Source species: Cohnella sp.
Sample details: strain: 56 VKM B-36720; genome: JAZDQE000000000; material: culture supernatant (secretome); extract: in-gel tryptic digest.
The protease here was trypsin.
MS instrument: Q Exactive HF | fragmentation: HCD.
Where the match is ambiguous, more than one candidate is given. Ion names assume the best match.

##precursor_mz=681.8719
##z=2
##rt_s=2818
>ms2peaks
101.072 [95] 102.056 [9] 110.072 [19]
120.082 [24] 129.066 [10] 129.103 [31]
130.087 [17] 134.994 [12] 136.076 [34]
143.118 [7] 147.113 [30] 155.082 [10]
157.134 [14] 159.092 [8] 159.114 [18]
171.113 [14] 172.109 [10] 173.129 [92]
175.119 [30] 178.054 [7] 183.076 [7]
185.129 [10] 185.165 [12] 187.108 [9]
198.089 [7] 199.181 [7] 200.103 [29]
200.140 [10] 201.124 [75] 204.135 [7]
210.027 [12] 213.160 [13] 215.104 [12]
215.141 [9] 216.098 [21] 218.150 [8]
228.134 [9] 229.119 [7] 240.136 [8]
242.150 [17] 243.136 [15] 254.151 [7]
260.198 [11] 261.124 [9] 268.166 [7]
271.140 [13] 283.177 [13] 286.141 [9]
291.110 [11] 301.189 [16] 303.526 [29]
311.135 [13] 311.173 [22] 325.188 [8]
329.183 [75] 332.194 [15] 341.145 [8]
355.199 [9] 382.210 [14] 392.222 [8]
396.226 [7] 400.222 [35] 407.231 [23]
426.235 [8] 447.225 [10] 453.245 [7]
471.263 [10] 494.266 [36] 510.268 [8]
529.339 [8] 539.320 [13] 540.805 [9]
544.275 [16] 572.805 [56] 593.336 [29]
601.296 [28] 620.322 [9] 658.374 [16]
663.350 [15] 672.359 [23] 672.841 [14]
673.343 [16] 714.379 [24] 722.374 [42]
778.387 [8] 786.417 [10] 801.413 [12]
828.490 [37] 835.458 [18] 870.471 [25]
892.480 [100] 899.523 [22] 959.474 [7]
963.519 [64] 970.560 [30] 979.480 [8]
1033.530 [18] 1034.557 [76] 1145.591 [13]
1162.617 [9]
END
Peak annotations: y1 +K 147.113 | y2 +I 260.198 | y3 +M(+15.99) 407.231 | y4 +S 494.266 | y5 +V 593.336 | y6 +E 722.374 | y7 +L 835.458 | y8 +G 892.480 | y9 +A 963.519 | y10 +A 1034.557 | y11 +Q 1162.617 | b2 +SL 201.124 | b3 +Q 329.183 | b4 +A 400.222 | b5 +A 471.263 | y1-H2O 129.103 | y1-NH3 130.087 | y5-CH4SO 529.339 | y6-CH4SO 658.374 | y8-CH4SO 828.490 | y9-CH4SO 899.523 | y10-CH4SO 970.560 | y11-NH3 1145.591 | y11-H2O^2 572.805 | b3-H2O 311.173 | b4-H2O 382.210 | b5-H2O 453.245 | b6-H2O 510.268 | a2 173.129 | a3 301.189 | internal AG 129.066 | internal GL-CO 143.118 | internal VS-CO 159.114 | internal GL 171.113 | internal QA-CO 172.109 | internal VS 187.108 | internal QA 200.103 | internal LE-CO 215.141 | internal EV 229.119 | internal LQ 242.150 | internal LE 243.136 | internal QAA 271.140 | internal VSM(+15.99)I 447.225 | imm Q 101.072 | imm E 102.056
Best match: SLQAAGLEVSM(+15.99)IK
Conf.: confident
Runners-up: -
Mods: oxidation on M11 | Formula: C58H103N15O20S | Calculated monoisotopic mass: 1361.7225 Da | Share of listed intensity explained: 64% | Bond coverage: 11 of 12 | Protein match: Small ribosomal subunit protein uS11 (rpsK, A0ABT6T9C1) | Location: 102-114 | Precursor neutral mass: 1361.729 Da | Order not shown by the fragments: S1-L2